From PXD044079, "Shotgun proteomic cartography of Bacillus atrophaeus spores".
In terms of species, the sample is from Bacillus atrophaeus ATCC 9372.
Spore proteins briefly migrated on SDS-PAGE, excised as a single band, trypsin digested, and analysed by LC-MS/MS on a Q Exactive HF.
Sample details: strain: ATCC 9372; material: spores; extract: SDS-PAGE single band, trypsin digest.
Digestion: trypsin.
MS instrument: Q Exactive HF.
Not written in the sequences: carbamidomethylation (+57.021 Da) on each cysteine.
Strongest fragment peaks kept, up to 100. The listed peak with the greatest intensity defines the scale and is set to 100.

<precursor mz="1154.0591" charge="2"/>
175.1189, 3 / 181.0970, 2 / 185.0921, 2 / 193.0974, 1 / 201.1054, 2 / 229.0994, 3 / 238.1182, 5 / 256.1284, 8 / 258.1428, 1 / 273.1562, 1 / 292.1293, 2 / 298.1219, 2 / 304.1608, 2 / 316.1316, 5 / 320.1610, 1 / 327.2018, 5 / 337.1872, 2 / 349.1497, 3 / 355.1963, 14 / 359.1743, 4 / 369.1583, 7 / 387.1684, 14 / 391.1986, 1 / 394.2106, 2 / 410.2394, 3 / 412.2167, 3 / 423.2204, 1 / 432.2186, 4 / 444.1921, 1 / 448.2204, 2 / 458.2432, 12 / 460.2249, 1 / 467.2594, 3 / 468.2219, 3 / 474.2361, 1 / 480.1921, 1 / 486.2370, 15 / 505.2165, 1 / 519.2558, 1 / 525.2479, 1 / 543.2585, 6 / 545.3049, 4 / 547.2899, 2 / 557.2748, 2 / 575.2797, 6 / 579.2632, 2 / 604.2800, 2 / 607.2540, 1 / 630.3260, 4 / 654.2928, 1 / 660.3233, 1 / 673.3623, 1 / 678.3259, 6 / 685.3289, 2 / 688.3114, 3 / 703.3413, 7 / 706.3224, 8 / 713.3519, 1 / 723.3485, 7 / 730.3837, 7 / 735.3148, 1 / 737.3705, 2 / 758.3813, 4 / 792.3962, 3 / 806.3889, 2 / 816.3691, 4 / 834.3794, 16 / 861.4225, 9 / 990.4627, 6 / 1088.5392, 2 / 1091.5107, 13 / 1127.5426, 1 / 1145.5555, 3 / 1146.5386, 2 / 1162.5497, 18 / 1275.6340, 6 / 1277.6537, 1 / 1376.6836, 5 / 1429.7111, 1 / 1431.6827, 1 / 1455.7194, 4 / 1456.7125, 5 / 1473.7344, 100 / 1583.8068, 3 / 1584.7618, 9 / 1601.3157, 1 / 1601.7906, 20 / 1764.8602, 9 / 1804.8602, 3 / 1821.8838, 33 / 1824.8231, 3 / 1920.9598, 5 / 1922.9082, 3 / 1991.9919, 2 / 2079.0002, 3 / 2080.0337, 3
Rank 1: MPSAVGYQPTLATEMGQLQER
Probability: 99%
Chemical formula: C98H159N27O33S2
Theoretical neutral mass: 2306.1035 Da
Error: +0.1 ppm
Matched intensity: 84%
Cleavages seen: 20 of 20
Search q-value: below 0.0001
Source protein: ATP synthase subunit beta (atpD, A0ABM5M1Y4)
Observed mass: 2306.104 Da
Ions assigned: 175.1189 [y1], 185.0921 [internal PS], 201.1054 [a2], 229.0994 [b2], 238.1182 [internal PSA-H2O], 256.1284 [internal PSA], 258.1428 [internal SAV], 292.1293 [internal YQ], 298.1219 [b3-H2O], 304.1608 [y2], 316.1316 [b3], 320.1610 [internal VGY], 349.1497 [internal GYQ], 355.1963 [internal PSAV], 359.1743 [a4], 369.1583 [b4-H2O], 387.1684 [b4], 391.1986 [internal AVGY], 412.2167 [internal PSAVG], 432.2186 [y3], 448.2204 [internal VGYQ], 458.2432 [a5], 468.2219 [b5-H2O], 486.2370 [b5], 525.2479 [b6-H2O], 543.2585 [b6], 545.3049 [y4], 575.2797 [internal PSAVGY], 673.3623 [y5], 678.3259 [a7], 688.3114 [b7-H2O], 706.3224 [b7], 713.3519 [y6-NH3], 730.3837 [y6], 737.3705 [y13²⁺], 792.3962 [y14-H2O²⁺], 806.3889 [a8], 816.3691 [b8-H2O], 834.3794 [b8], 861.4225 [y7], 990.4627 [y8], 1088.5392 [y20²⁺], 1091.5107 [y9], 1127.5426 [b11-H2O], 1145.5555 [b11], 1162.5497 [y10], 1275.6340 [y11], 1376.6836 [y12], 1455.7194 [y13-H2O], 1456.7125 [y13-NH3], 1473.7344 [y13], 1584.7618 [y14-NH3], 1601.7906 [y14], 1764.8602 [y15], 1804.8602 [y16-NH3], 1821.8838 [y16], 1920.9598 [y17], 1991.9919 [y18], 2079.0002 [y19]